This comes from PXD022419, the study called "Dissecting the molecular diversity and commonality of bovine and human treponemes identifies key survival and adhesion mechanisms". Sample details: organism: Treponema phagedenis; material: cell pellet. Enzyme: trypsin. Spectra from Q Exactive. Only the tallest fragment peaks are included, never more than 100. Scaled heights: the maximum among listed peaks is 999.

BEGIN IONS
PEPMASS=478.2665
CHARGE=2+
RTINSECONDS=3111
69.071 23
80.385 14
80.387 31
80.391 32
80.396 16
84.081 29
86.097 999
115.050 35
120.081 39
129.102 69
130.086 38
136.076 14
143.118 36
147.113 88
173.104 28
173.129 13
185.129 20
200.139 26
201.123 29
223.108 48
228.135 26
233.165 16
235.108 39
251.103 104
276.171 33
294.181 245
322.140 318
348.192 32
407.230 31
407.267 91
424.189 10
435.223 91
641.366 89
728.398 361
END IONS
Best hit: GGISYALFK
Match confidence: near certain, 99%
Close rivals: none in contention
Modifications: none | Monoisotopic mass: 954.5175 Da | Precursor mass error: +1.0 ppm | Explained intensity: 92% | Backbone bonds with an ion: 6 of 8 | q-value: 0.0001
Ion assignments: 147.113 = y1; 294.181 = y2; 407.267 = y3; 641.366 = y5; 728.398 = y6; 115.050 = b2; 228.135 = b3; 129.102 = y1-H2O; 130.086 = y1-NH3; 276.171 = y2-H2O; 200.139 = a3; 173.129 = int(IS-CO); 185.129 = int(AL); 201.123 = int(IS); 223.108 = int(SY-CO); 235.108 = int(YA); 251.103 = int(SY); 322.140 = int(SYA); 348.192 = int(YAL); 435.223 = int(ISYA); 84.081 = imm K-NH3; 86.097 = imm L/I; 120.081 = imm F; 136.076 = imm Y